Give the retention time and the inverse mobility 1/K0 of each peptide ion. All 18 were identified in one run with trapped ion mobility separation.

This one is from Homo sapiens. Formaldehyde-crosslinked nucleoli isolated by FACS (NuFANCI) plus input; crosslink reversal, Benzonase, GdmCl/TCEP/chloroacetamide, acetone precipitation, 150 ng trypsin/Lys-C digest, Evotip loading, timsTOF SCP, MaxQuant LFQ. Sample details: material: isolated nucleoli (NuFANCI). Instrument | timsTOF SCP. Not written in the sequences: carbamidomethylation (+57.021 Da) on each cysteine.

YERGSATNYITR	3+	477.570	16.5	0.750
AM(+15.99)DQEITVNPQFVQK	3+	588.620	31.8	0.880
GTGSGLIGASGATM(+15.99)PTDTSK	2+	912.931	22.9	1.103
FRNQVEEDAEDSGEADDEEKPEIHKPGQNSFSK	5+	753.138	21.8	0.939
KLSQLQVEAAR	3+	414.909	19.6	0.739
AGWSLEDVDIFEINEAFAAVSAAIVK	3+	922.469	64.7	1.137
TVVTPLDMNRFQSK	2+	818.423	34.2	1.078
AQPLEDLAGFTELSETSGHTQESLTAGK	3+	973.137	46.8	1.028
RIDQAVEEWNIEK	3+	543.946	32.4	0.828
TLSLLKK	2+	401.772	21.2	0.749
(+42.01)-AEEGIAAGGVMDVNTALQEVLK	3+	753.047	62.8	1.027
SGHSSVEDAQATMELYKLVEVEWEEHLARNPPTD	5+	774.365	56.3	0.947
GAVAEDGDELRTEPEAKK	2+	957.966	15.6	1.162
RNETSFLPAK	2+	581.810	21.1	0.888
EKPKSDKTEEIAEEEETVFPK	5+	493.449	28.7	0.819
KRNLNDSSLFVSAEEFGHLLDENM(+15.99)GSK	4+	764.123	48.5	0.978
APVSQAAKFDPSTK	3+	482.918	18.9	0.778
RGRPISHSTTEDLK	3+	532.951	11.1	0.834